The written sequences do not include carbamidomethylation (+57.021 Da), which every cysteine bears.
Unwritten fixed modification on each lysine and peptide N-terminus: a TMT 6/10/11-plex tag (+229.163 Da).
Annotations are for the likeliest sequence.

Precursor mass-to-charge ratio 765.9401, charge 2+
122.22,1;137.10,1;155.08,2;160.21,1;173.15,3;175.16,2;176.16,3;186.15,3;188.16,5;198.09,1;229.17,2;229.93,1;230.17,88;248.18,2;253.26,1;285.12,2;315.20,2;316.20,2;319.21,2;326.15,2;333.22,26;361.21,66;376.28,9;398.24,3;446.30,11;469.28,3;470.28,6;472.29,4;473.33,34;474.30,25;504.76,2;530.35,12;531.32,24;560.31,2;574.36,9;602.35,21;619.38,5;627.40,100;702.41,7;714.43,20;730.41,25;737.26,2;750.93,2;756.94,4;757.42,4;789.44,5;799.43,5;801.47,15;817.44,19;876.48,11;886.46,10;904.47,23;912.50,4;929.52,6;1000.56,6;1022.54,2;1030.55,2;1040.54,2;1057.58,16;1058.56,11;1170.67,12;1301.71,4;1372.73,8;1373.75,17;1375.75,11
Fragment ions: {"y1 +K": 376.28, "y2 +P": 473.33, "y3 +G": 530.35, "y4 +P": 627.40, "y5 +S": 714.43, "y6 +S": 801.47, "y7 +Q": 929.52, "y8 +A": 1000.56, "y9 +G": 1057.58, "y10 +I": 1170.67, "b1 +M": 361.21, "b2 +I": 474.30, "b3 +G": 531.32, "b4 +A": 602.35, "b5 +Q": 730.41, "b6 +S": 817.44, "b7 +S": 904.47, "b9 +PG": 1058.56, "y7-NH3": 912.50, "b6-H2O": 799.43, "b7-H2O": 886.46, "b9-H2O": 1040.54, "a1": 333.22, "a2": 446.30, "a4": 574.36, "a5": 702.41, "a7": 876.48, "a9": 1030.55, "parent-NH3^2": 757.42, "PG internal": 155.08, "whole tag": 230.17}
Proposed peptide: MIGAQSSPGPK
Posterior probability: 99%
Other possibilities: -
Elemental formula: C61[13C]8H117N15[15N]2O19S | Theoretical neutral mass: 1529.8641 Da | Mass error: +1.0 ppm | Explained intensity: 84% | Bonds covered: 10 of 10 | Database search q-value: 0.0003 | Termini: one end was not made by the enzyme | Residues the ladder does not order: none

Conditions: The study's record names Homo sapiens and Mus musculus. Sample details: method: TMT isobaric labelling, high pH reversed-phase fractionation, nanoLC-MS/MS DDA; fraction: fraction 3. Proteolysis: trypsin. Frag. method: HCD.